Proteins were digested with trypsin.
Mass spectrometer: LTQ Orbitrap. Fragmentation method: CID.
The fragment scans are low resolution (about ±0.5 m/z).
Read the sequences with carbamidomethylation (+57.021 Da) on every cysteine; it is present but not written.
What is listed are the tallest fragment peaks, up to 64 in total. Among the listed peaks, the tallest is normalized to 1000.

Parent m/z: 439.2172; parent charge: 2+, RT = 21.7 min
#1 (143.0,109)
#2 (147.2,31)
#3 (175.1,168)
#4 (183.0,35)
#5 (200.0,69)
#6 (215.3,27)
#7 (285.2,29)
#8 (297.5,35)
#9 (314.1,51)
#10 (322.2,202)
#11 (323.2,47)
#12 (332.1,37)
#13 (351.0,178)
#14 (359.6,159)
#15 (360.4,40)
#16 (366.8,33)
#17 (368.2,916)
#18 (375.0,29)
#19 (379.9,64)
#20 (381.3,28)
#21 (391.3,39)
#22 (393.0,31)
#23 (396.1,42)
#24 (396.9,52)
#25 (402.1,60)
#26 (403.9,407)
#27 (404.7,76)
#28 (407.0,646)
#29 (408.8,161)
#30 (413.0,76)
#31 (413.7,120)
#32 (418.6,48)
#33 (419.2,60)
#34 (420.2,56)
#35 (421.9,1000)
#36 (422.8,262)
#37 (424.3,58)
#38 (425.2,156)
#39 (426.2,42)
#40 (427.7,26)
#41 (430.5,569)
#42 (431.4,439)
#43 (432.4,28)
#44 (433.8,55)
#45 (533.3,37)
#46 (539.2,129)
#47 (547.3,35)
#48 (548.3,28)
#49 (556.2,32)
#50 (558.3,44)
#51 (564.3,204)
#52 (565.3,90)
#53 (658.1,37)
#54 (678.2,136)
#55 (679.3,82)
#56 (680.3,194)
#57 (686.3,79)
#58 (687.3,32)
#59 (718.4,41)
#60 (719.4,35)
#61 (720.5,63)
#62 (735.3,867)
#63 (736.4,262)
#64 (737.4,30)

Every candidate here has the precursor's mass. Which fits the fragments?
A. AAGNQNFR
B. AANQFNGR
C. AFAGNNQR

Answer: A

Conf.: 0.99
Annotation:
143.0  b2
175.1  y1
200.0  b3
314.1  b4
322.2  y2
368.2  y6^2+
403.9  y7^2+
419.2  y3-NH3
425.2  b5-NH3
426.2  b5-NH3 iso1
430.5  precursor-H2O^2+
539.2  b6-NH3
556.2  b6
564.3  y4
565.3  y4 iso1
678.2  y5
686.3  b7-NH3
687.3  b7-NH3 iso1
718.4  y6-NH3
735.3  y6
736.4  y6 iso1